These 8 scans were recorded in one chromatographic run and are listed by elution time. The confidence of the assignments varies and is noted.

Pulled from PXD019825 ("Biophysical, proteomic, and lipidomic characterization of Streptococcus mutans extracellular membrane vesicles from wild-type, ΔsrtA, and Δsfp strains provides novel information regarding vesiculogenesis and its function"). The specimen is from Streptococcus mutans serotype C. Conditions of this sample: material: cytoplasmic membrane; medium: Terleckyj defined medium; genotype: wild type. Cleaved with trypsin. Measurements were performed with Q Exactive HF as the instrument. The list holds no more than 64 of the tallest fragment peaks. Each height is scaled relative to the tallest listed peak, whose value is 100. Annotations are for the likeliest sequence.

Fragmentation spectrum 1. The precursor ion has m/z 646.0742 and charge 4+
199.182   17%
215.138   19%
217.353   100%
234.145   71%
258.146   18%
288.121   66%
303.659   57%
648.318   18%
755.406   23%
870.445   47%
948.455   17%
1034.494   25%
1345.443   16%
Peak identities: 234.145 y2 +SK, 648.318 y6, 948.455 y17++, 1034.494 y19++ +AT, 288.121 b3 +TGE, 755.406 b8-H2O, 258.146 internal-KE
First choice: TGEILATSQRPSFNSDTKEGLDSK (0.60)

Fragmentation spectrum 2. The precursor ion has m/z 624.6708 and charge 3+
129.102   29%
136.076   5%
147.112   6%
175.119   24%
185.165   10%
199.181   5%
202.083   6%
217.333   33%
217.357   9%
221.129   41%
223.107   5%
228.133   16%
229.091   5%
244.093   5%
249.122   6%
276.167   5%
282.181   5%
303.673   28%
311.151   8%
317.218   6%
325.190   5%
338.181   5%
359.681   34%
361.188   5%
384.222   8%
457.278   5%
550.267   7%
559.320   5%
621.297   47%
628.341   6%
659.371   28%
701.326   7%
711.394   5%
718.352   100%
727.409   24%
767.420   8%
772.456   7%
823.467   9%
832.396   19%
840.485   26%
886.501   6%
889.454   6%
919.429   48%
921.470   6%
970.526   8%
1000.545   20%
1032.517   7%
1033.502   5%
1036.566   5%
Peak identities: 175.119 y1 +R, 361.188 y3 +GE, 621.297 y5 +PY, 311.151 y5++, 718.352 y6 +P, 359.681 y6++, 832.396 y7 +N, 919.429 y8 +S, 1032.517 y9 +I, 457.278 b4, 628.341 b6 +NG, 727.409 b7 +V, 840.485 b8 +L, 701.326 y6-NH3, 823.467 b8-NH3, 202.083 internal-SN, 228.133 internal-IN, 384.222 internal-INGV, 136.076 immonium Y
First choice: TNKINGVLISNPPYGER (0.99)

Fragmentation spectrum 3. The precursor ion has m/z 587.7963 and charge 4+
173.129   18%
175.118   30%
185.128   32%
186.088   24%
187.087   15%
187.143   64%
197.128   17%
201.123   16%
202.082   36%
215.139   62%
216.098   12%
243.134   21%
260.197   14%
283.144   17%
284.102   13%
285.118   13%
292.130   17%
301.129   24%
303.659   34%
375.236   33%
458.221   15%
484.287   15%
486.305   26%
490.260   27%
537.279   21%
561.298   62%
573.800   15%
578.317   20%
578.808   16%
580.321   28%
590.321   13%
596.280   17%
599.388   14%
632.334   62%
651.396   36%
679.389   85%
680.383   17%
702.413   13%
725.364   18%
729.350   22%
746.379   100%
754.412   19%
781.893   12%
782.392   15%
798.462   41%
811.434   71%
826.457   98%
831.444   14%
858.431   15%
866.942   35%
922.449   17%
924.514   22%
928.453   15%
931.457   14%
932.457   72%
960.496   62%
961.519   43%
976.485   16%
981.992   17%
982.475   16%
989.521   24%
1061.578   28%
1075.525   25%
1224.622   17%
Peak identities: 260.197 y2 +LK, 754.412 y6, 811.434 y7 +G, 924.514 y8 +I, 1061.578 y9 +H, 1224.622 y10 +Y, 781.893 y13++ +NSH, 866.942 y15++ +GL, 931.457 y16++ +E, 981.992 y17++ +T, 185.128 b2 +AI, 858.431 y15-NH3++, 922.449 y16-H2O++, 782.392 y13++ iso1
First choice: AISNTEGLNSHYHIGPSYFLK (0.99)

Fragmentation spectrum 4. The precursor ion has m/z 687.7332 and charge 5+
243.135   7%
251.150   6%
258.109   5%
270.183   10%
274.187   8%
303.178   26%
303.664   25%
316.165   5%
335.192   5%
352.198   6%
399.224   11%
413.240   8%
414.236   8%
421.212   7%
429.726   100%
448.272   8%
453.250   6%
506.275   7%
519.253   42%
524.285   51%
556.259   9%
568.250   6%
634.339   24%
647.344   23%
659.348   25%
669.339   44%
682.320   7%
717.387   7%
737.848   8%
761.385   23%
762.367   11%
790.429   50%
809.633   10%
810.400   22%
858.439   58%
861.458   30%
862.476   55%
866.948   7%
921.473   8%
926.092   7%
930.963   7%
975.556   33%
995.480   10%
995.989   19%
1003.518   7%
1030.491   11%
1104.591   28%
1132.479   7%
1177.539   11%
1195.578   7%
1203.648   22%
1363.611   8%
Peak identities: 303.178 y2 +QR, 519.253 y4 +SE, 647.344 y5 +K, 761.385 y6 +N, 858.439 y7 +P, 429.726 y7++, 1030.491 y9 +GD, 1177.539 y10 +F, 682.320 y11++ +W, 810.400 y13++ +KQ, 866.948 y14++ +L, 930.963 y15++ +Q, 995.480 y16++ +E, 421.212 y7-NH3++, 737.848 y12-NH3++, 995.989 y16++ iso1
First choice: VTTDQNHFSGGTSIEQLKQWFGDPNKSEQR (0.90)
Looks chimeric with: AVVELAGVADITSK (2+), giving 335.192 y3, 399.224 b4, 448.272 y4, 634.339 y6, 790.429 y8, 861.458 y9

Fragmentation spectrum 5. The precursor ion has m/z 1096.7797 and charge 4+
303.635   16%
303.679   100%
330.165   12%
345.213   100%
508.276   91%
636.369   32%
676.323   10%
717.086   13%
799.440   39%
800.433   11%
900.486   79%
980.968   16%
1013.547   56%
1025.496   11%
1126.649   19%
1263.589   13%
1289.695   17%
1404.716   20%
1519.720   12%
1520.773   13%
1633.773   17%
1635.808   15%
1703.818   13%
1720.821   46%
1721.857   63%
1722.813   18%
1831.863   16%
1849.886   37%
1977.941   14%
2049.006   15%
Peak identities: 345.213 y3 +PTK, 508.276 y4 +Y, 636.369 y5 +K, 799.440 y6 +Y, 900.486 y7 +T, 1013.547 y8 +L, 1126.649 y9 +L, 1289.695 y10 +Y, 1404.716 y11 +D, 1720.821 y14 +SND, 1703.818 y14-NH3, 1831.863 y15-NH3, 330.165 internal-SLE
First choice: IFYNSNASNDSSKLGYVSLEFAQQSNDDYLLTYKYPTK (0.90)

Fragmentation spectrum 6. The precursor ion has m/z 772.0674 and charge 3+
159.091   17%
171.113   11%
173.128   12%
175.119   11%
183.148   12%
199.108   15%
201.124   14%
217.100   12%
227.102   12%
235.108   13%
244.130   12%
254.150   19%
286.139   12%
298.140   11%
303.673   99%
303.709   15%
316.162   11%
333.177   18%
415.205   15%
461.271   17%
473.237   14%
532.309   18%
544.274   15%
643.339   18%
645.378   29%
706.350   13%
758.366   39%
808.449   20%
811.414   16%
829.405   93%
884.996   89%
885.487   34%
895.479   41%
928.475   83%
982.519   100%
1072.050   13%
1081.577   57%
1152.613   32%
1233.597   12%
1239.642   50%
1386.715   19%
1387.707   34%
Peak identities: 333.177 y3 +GEK, 461.271 y4 +K, 532.309 y5 +A, 808.449 y7 +YL, 895.479 y8 +S, 982.519 y9 +S, 1081.577 y10 +V, 1152.613 y11 +A, 1239.642 y12 +S, 1386.715 y13 +F, 244.130 b2 +KD, 473.237 b5 +SAA, 544.274 b6 +A, 643.339 b7 +V, 758.366 b8 +D, 829.405 b9 +A, 415.205 b9++, 928.475 b10 +V, 1233.597 b13 +FSA, 227.102 b2-NH3, 171.113 internal-AV, 235.108 internal-FS, 286.139 internal-AVD
First choice: KDSAAAVDAVFSAVSSYLAKGEK (0.99)

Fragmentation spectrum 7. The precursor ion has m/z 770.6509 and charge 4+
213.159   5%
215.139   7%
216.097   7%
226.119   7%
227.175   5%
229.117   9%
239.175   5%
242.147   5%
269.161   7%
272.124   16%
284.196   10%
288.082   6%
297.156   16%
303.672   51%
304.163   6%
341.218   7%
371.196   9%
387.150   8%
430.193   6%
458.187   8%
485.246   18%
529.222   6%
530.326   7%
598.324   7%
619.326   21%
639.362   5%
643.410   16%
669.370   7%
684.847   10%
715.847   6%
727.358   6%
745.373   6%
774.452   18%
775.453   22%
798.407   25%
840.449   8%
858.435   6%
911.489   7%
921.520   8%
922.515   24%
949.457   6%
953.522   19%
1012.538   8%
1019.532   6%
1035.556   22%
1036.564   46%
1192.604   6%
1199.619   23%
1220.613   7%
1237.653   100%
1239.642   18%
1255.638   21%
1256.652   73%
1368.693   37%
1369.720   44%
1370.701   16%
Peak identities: 485.246 y4, 598.324 y5 +I, 669.370 y6 +A, 798.407 y7 +E, 911.489 y8 +I, 1012.538 y9 +T, 1237.653 y11 +PQ, 619.326 y11++, 1368.693 y12 +M, 684.847 y12++, 216.097 b3 +GAS, 745.373 b8, 1220.613 y11-NH3, 297.156 b4-H2O, 727.358 b8-H2O, 840.449 b9-H2O, 953.522 b10-H2O, 242.147 internal-VAA, 272.124 internal-DGV, 284.196 internal-IVA, 288.082 internal-DDG, 387.150 internal-DDGV
First choice: GASVTDITILIVAADDGVMPQTIEAINHSK (0.90)

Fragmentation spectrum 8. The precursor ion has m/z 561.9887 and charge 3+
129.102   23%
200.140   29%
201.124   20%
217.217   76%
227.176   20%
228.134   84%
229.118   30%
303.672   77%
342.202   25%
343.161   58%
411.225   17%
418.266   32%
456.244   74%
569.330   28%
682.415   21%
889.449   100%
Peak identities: 418.266 y4, 228.134 b2 +NL, 343.161 b3 +D, 456.244 b4 +L, 569.330 b5 +L, 682.415 b6 +L, 129.102 y1-H2O, 201.124 y2-NH3, 200.140 a2, 227.176 internal-LL, 229.118 internal-LD, 342.202 internal-LDL
First choice: NLDLLLIDDIQSLAK (0.99)